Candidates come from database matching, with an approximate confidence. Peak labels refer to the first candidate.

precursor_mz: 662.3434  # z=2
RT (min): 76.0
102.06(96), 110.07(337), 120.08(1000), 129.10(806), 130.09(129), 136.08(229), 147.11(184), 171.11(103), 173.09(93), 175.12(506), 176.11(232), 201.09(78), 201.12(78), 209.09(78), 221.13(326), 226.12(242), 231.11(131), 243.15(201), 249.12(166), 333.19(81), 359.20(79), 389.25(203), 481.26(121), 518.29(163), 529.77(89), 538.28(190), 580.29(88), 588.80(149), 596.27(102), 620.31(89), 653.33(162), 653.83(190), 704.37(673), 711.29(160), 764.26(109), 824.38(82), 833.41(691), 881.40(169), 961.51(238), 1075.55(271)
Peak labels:
mz,ion
175.12,y1
389.25,y3
518.29,y4
704.37,y5
833.41,y6
961.51,y7
481.26,y7 2+
1075.55,y8
538.28,y8 2+
588.80,y9 2+
249.12,b2
620.31,b5
529.77,y8-NH3 2+
580.29,y9-NH3 2+
231.11,b2-H2O
221.13,a2
653.33,p-H2O 2+
653.83,p-NH3 2+
243.15,int NK
102.06,immonium E
120.08,immonium F
Putative peptide: FTNKEWETIR [fairly high]
Chemical formula: C60H90N16O18 | Matched intensity: 63% | Backbone bonds with an ion: 8 of 9 | Organism: Homo sapiens | Residues the ladder does not order: T8-I9

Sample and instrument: In terms of species, the sample is from Homo sapiens. Experimental condition: strain: primary erythroid progenitor (CFU-E) cells; material: whole cell lysate; clinical group: healthy donor; treatment: unstimulated, growth factor deprived; method: label-free LC-MS/MS, Q Exactive. Cleavage enzyme: trypsin. For these spectra the fragmentation method was HCD.